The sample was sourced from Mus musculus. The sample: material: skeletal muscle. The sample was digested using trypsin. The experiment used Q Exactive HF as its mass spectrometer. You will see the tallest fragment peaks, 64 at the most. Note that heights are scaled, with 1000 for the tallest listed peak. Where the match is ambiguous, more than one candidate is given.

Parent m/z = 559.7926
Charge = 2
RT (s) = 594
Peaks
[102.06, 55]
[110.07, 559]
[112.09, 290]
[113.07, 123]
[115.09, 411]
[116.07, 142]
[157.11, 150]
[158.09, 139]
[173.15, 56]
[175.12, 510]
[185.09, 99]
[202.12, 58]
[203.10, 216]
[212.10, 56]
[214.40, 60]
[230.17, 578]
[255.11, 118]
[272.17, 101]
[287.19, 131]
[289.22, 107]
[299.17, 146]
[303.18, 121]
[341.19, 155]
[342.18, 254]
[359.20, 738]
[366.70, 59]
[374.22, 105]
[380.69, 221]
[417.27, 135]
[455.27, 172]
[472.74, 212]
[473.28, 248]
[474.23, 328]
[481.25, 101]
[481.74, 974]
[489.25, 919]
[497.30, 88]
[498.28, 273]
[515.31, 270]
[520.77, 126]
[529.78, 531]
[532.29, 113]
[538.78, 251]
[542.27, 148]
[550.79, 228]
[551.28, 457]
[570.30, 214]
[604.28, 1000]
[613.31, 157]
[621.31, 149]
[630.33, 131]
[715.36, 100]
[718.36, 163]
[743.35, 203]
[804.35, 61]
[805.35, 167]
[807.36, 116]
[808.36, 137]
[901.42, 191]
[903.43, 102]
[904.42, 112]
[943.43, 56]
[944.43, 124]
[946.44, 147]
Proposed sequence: [TMT6plex]-GSDDRPSR
Certainty: 99%
Mods: a TMT 6/10/11-plex tag on the N-terminus
Formula: C41[13C]4H76N15[15N]O17
Precursor mass error: +2.5 ppm
Cleavages seen: 6 of 7
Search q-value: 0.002
From protein: Calpain-3 (Capn3, Q64691)
Organism: Mus musculus
Observed mass: 1117.571 Da
Stretches of unproven order: P6-S7
Peak identities: 175.12 -> y1+, 359.20 -> y3+, 515.31 -> y4+, 630.33 -> y5+, 287.19 -> b1+, 374.22 -> b2+, 489.25 -> b3+, 604.28 -> b4+, 380.69 -> b5++, 472.74 -> b7++, 157.11 -> y1-H2O+, 158.09 -> y1-NH3+, 341.19 -> y3-H2O+, 342.18 -> y3-NH3+, 497.30 -> y4-H2O+, 498.28 -> y4-NH3+, 613.31 -> y5-NH3+, 743.35 -> b5-NH3+, 550.79 -> p-H2O++, 551.28 -> p-NH3++, 185.09 -> internal PS, 112.09 -> imm(R-NH3), 230.17 -> cleaved tag